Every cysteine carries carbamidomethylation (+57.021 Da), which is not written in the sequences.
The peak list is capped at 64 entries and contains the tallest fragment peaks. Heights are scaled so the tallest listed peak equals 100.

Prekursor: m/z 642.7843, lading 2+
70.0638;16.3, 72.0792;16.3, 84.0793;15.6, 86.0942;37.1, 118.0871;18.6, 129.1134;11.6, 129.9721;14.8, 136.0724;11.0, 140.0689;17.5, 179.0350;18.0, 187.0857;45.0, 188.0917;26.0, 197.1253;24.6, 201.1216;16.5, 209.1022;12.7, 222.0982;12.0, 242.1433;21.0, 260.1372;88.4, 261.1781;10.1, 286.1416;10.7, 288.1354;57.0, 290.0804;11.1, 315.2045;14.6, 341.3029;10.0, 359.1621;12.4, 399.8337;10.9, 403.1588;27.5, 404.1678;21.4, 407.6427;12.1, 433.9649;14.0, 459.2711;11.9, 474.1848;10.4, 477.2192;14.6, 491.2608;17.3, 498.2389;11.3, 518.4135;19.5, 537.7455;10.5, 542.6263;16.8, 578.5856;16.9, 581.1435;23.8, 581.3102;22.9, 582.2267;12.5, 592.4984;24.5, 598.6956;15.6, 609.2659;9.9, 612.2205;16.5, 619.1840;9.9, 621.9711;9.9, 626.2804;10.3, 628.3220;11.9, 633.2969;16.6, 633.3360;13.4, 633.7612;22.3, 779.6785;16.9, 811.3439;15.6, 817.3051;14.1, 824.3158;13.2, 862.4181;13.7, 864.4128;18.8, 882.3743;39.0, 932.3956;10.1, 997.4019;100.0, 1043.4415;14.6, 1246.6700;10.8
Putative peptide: TWDAADYEGEK (0.90)
PTMs: none | Precursor error: +18.2 ppm | Matched intensity: 30% | Bonds covered: 3 of 10 | Taxon: Haloferax mediterranei | Observed mass: 1283.554 Da | Residues whose order the peaks leave open: T1-W2, A5-K11
Assigned peaks: 84.0793 imm K-NH3, 136.0724 imm Y, 260.1372 a2, 288.1354 b2, 403.1588 b3, 633.7612 precursor-H2O^2, 811.3439 y7, 882.3743 y8, 997.4019 y9

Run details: Source organism: Haloferax mediterranei ATCC 33500. Recorded for this sample: strain: R-4 (ATCC 33500); material: membrane fraction (detergent micelles); genotype: wild type; treatment: anaerobic with 50 mM nitrate (denitrifying); time: 6 days anaerobic incubation; medium: 20% salt water with 0.5% yeast extract; extract: Triton X-100 solubilised membrane proteins; method: reversed-phase peptide LC, positive ESI QTOF, Auto MS/MS. Protease: trypsin. Precursors were fragmented using CID.